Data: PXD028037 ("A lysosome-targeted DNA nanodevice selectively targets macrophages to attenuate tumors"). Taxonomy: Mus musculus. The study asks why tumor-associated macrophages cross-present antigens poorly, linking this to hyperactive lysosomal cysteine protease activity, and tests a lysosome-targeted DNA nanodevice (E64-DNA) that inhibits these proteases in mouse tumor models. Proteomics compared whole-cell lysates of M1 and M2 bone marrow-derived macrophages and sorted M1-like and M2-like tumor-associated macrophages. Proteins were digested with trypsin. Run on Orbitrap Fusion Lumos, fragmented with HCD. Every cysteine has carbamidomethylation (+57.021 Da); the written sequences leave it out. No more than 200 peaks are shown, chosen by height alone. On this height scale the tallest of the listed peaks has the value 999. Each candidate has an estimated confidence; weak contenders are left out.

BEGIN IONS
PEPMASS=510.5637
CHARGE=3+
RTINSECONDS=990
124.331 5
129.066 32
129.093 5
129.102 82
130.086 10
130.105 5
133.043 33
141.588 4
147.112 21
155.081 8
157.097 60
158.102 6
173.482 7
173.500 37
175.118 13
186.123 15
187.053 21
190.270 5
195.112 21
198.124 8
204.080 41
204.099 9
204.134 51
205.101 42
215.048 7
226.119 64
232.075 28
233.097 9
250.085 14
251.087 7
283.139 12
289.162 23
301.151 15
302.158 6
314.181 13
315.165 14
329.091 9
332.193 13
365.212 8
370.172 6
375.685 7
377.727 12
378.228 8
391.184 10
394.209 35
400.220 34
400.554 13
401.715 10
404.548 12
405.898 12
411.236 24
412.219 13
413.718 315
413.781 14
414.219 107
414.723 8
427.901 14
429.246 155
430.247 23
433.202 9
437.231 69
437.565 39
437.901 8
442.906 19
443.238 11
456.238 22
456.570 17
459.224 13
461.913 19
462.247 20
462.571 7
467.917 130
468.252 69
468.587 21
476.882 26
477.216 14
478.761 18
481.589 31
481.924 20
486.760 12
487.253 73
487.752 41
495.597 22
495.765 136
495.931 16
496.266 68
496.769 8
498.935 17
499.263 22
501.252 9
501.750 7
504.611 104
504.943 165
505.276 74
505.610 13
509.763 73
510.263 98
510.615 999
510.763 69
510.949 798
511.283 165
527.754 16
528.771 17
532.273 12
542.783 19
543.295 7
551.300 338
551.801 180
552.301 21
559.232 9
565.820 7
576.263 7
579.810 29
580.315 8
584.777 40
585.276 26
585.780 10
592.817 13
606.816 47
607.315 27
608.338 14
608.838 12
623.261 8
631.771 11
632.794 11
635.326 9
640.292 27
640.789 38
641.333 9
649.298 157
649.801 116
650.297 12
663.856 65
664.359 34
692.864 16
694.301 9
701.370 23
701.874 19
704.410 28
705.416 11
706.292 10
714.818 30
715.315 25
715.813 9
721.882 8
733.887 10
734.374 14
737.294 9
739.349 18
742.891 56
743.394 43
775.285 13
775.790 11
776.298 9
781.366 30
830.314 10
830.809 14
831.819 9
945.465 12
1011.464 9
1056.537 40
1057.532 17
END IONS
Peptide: TMENHDRVEENR (0.90)
Theoretical neutral mass: 1528.6689 Da
Share of listed intensity explained: 10%
Bond coverage: 8 of 11
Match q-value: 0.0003
Neutral mass: 1528.669 Da
Order not fixed by the main ion series: R7-E10
Fragment ions: 175.118 is y1, 289.162 is y2, 401.715 is y6^2, 459.224 is y7^2, 527.754 is y8^2, 584.777 is y9^2, 649.298 is y10^2, 433.202 is y10^3, 714.818 is y11^2, 476.882 is y11^3, 233.097 is b2, 576.263 is y9-NH3^2, 640.292 is y10-H2O^2, 640.789 is y10-NH3^2, 706.292 is y11-NH3^2, 205.101 is a2, 477.216 is y11^3 isotope, 585.276 is y9^2 isotope, 585.780 is y9^2 2nd isotope, 649.801 is y10^2 isotope, 650.297 is y10^2 2nd isotope, 715.315 is y11^2 isotope, 715.813 is y11^2 2nd isotope